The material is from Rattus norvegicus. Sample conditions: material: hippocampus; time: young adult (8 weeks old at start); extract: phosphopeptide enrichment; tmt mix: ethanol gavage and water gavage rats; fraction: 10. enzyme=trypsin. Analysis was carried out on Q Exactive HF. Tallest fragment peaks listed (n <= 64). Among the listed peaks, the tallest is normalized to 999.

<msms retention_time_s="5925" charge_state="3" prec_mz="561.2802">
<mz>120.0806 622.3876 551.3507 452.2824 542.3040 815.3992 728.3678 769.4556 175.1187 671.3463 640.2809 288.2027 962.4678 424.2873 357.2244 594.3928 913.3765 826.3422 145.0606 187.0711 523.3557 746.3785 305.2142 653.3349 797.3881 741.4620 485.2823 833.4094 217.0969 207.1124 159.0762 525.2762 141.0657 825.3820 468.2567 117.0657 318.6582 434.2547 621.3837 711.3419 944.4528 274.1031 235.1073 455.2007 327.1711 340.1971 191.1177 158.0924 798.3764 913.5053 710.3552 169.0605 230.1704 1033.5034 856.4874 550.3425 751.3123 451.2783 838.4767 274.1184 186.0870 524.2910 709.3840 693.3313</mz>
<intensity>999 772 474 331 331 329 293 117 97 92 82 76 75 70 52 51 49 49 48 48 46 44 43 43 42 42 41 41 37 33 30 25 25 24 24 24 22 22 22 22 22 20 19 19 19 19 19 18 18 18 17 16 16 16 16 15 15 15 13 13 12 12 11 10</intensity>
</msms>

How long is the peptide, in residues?
12 residues in total.

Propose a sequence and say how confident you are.
1. (+304.21)-FVAFSGEGQS(+79.97)LR - 0.99

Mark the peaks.
175.1187 y1 +R
288.2027 y2 +L
455.2007 y3 +S(+79.97)
640.2809 y5 +GQ
826.3422 y7 +GE
913.3765 y8 +S
452.2824 b1 +(+304.21)-F
551.3507 b2 +V
622.3876 b3 +A
769.4556 b4 +F
856.4874 b5 +S
913.5053 b6 +G
158.0924 y1-NH3
357.2244 y3-H3PO4
485.2823 y4-H3PO4
542.3040 y5-H3PO4
671.3463 y6-H3PO4
751.3123 y6-H2O
728.3678 y7-H3PO4
815.3992 y8-H3PO4
962.4678 y9-H3PO4
1033.5034 y10-H3PO4
838.4767 b5-H2O
424.2873 a1
523.3557 a2
594.3928 a3
741.4620 a4
117.0657 int(SG-CO)
145.0606 int(SG)
159.0762 int(GE-CO)
169.0605 int(GE-H2O)
186.0870 int(GQ)
187.0711 int(GE)
207.1124 int(FS-CO)
217.0969 int(FS-H2O)
235.1073 int(FS)
274.1031 int(SGE)
120.0806 immonium F
305.2142 whole tag

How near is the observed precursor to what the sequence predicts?
Using the theoretical m/z of 561.2805, one obtains an error of -0.6 ppm.

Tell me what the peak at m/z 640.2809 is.
Assignment for m/z 640.2809: y5, i.e. the last 5 residues (GQSLR), charge 1+.

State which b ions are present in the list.
b1, b2, b3, b4, b5 and b6.

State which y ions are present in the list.
y1, y2, y3, y5, y7 and y8.